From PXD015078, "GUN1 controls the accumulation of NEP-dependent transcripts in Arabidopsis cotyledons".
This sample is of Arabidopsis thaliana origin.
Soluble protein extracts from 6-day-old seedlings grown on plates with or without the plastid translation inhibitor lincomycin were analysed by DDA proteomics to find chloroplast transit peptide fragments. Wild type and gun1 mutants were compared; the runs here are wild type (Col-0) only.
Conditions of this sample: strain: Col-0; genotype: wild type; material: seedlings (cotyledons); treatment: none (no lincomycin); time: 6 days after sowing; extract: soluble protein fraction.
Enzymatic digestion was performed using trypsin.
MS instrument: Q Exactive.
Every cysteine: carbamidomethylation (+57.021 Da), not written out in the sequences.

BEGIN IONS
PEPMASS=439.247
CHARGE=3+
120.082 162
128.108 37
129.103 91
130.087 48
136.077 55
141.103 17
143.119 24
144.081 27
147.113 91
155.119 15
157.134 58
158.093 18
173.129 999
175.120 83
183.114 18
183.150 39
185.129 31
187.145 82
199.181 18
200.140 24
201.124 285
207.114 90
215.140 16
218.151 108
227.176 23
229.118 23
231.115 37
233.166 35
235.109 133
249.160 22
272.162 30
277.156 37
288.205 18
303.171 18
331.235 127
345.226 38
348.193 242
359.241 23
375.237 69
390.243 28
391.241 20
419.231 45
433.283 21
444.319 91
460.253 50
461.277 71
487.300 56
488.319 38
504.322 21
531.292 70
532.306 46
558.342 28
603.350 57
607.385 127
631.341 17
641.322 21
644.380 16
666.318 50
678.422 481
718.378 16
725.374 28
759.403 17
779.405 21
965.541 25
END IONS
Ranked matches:
- IATTAVDIADVAR	90%
Mods: none
Chemical formula: C56H98N16O20
Backbone bonds with an ion: 7 of 12
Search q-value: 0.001
Taxon: Arabidopsis thaliana
Measured neutral mass: 1314.719 Da
Residues the ladder does not order: I1-A2, T3-V6, V11-A12
Peak assignments: 175.120 (y1), 345.226 (y3), 460.253 (y4), 531.292 (y5), 644.380 (y6), 759.403 (y7), 185.129 (b2), 158.093 (y1-NH3), 157.134 (a2)